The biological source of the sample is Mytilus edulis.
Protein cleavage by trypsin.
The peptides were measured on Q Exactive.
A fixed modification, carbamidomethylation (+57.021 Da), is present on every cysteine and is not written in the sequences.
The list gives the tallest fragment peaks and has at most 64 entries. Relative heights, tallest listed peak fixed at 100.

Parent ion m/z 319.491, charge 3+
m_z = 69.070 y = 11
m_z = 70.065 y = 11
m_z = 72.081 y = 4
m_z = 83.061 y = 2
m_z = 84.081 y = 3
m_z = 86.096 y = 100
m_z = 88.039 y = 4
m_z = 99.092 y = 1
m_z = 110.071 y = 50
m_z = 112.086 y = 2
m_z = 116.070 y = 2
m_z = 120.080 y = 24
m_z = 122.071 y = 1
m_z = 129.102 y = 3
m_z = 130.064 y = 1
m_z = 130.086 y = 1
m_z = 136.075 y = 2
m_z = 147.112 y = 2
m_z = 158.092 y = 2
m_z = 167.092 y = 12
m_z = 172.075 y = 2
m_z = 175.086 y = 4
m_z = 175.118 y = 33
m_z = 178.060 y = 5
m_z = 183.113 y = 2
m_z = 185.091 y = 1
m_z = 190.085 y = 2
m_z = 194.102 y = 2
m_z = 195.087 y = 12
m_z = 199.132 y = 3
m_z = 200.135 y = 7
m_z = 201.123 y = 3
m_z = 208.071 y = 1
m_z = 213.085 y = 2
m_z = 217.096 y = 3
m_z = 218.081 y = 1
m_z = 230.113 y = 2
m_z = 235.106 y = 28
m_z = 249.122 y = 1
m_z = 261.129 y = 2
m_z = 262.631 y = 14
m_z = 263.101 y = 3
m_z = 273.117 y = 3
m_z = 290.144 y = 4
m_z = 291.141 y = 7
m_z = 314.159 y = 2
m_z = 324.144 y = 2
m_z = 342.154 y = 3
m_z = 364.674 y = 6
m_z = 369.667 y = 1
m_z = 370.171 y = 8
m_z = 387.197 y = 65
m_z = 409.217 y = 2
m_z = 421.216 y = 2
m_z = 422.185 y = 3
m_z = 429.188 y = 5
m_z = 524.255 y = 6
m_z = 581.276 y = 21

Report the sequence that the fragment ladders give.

For precursor m/z 319.491 and charge 3+: neutral mass 955.451 Da.

Start at 19.018 (water plus a proton) and follow the y series from the C-terminus:
y1 175.118: +156.100 = R
y2 290.144: +115.026 = D
y3 387.197: +97.053 = P
y4 524.255: +137.058 = H
y5 581.276: +57.021 = G
Difference between MH+ and the last y ion: 375.18 = unidentified residues

From these steps alone: <375.18>GHPDR.

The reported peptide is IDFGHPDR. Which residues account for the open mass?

IDF weighs 375.179, for the gap of 375.18.
Whole peptide: calculated 955.451 Da, measured 955.451.

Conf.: confident
Assigned peaks: 175.118 -> y1 +R, 290.144 -> y2 +D, 387.197 -> y3 +P, 194.102 -> y3++, 524.255 -> y4 +H, 262.631 -> y4++, 581.276 -> y5 +G, 291.141 -> y5++, 364.674 -> y6++ +F, 422.185 -> y7++ +D, 158.092 -> y1-NH3, 273.117 -> y2-NH3, 370.171 -> y3-NH3, 201.123 -> a2, 167.092 -> internal GH-CO, 185.091 -> internal PD-CO, 195.087 -> internal GH, 213.085 -> internal PD, 235.106 -> internal DF-CO, 263.101 -> internal DF, 342.154 -> internal FGH, 70.065 -> P immonium, 86.096 -> L/I immonium, 88.039 -> D immonium, 110.071 -> H immonium, 112.086 -> R-NH3 immonium, 120.080 -> F immonium